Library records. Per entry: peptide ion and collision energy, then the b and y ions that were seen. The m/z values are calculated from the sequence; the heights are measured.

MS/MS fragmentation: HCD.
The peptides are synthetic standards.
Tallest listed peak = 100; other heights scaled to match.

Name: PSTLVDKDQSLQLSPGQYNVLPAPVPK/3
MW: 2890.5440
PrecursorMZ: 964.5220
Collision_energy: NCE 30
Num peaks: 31
147.11 9 y1
185.09 14 b2
244.17 71 y2
286.14 15 b3
399.22 23 b4
440.29 29 y4
498.29 22 b5
511.32 6 y5
592.81 7 b11 2+
608.38 100 y6
613.32 20 b6
656.84 23 b12 2+
690.39 72 y13 2+
713.38 10 b13 2+
721.46 37 y7
733.90 17 y14 2+
756.90 13 b14 2+
820.53 10 y8
856.44 7 b8
934.57 21 y9
984.50 12 b9
1071.53 7 b10
1097.64 28 y10
1184.62 19 b11
1282.72 17 y12
1312.67 14 b12
1379.77 88 y13
1425.76 12 b13
1466.80 26 y14
1512.79 25 b14
1579.88 9 y15

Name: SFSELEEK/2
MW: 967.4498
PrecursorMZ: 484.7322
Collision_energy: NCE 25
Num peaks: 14
147.11 2 y1
235.11 26 b2
276.16 5 y2
322.14 3 b3
367.68 1 y6 2+
405.20 3 y3
441.22 4 y7 2+
451.18 1 b4
518.28 8 y4
564.27 1 b5
647.32 7 y5
693.31 1 b6
734.36 100 y6
881.43 2 y7

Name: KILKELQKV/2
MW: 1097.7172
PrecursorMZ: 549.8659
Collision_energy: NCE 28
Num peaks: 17
118.09 1 y1
242.19 19 b2
246.18 37 y2
355.27 12 b3
374.24 6 y3
427.28 2 b7 2+
429.28 6 y7 2+
483.37 5 b4
485.82 16 y8 2+
487.32 9 y4
491.33 100 b8 2+
616.37 14 y5
725.49 14 b6
744.46 26 y6
853.55 66 b7
857.55 83 y7
970.63 35 y8

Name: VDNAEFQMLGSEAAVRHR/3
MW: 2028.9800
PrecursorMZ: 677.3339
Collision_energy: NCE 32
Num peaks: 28
175.12 26 y1
215.10 26 b2
312.18 8 y2
319.70 1 y5 2+
329.15 23 b3
355.21 3 y6 2+
400.18 10 b4
419.74 1 y7 2+
463.25 3 y8 2+
468.28 1 y3
491.76 22 y9 2+
529.23 3 b5
548.30 21 y10 2+
613.82 35 y11 2+
638.38 1 y5
676.29 1 b6
677.85 67 y12 2+
709.42 4 y6
751.39 100 y13 2+
815.91 70 y14 2+
838.46 1 y7
851.43 33 y15 2+
908.45 36 y16 2+
925.50 1 y8
965.96 33 y17 2+
982.52 3 y9
1095.60 1 y10
1226.64 1 y11

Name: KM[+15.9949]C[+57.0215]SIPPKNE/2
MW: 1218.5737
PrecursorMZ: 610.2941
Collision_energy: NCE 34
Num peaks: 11
148.06 14 y1
262.10 19 y2
276.14 5 b2
367.17 8 b6 2+
390.20 6 y3
487.25 17 y4
536.77 7 b9 2+
584.30 100 y5
636.28 54 b5
733.34 12 b6
958.48 6 b8

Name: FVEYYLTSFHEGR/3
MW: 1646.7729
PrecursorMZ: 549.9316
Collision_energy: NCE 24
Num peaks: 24
175.12 1 y1
232.14 3 y2
247.14 34 b2
249.62 1 y4 2+
323.16 1 y5 2+
361.18 3 y3
366.67 3 y6 2+
376.19 8 b3
417.20 9 y7 2+
473.74 11 y8 2+
498.24 6 y4
539.25 1 b4
555.27 24 y9 2+
636.80 31 y10 2+
645.31 5 y5
701.33 100 y11 2+
732.34 10 y6
750.86 12 y12 2+
815.40 1 b6
833.39 16 y7
916.45 1 b7
946.47 7 y8
1109.54 4 y9
1272.60 1 y10

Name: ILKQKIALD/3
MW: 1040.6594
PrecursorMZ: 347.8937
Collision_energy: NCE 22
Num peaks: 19
134.04 100 y1
227.18 18 b2
247.13 7 y2
306.22 1 b5 2+
318.17 1 y3
355.27 1 b3
362.76 5 b6 2+
398.28 34 b7 2+
408.25 25 y7 2+
431.25 1 y4
454.82 33 b8 2+
464.79 96 y8 2+
483.33 2 b4
559.34 3 y5
611.42 6 b5
687.40 13 y6
724.51 3 b6
795.55 48 b7
815.50 1 y7

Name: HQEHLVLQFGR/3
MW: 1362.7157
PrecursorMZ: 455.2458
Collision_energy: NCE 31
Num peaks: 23
175.12 8 y1
198.09 1 b3 2+
232.14 6 y2
266.12 13 b2
266.62 46 b4 2+
310.68 2 y5 2+
323.16 52 b5 2+
372.69 16 b6 2+
379.21 26 y3
395.17 14 b3
429.24 4 b7 2+
485.29 3 y8 2+
493.26 2 b8 2+
507.27 41 y4
532.23 90 b4
613.84 1 y10 2+
620.35 100 y5
645.31 24 b5
719.42 50 y6
744.38 7 b6
832.50 10 y7
857.46 2 b7
969.56 1 y8

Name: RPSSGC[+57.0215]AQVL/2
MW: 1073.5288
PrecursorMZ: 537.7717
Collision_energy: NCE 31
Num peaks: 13
132.10 13 y1
231.17 18 y2
254.16 2 b2
323.14 11 b6 2+
358.66 24 b7 2+
422.69 22 b8 2+
428.23 2 b4
472.22 9 b9 2+
485.25 5 b5
645.28 31 b6
716.31 32 b7
844.37 100 b8
943.44 11 b9

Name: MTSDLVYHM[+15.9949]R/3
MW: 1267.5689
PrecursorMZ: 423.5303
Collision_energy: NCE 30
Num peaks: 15
175.12 26 y1
230.11 4 y3 2+
233.10 16 b2
311.64 19 y4 2+
322.15 13 y2
361.18 18 y5 2+
417.72 24 y6 2+
459.21 40 y3
475.23 13 y7 2+
518.75 31 y8 2+
569.27 16 y9 2+
622.28 100 y4
721.35 50 y5
834.43 12 y6
949.46 8 y7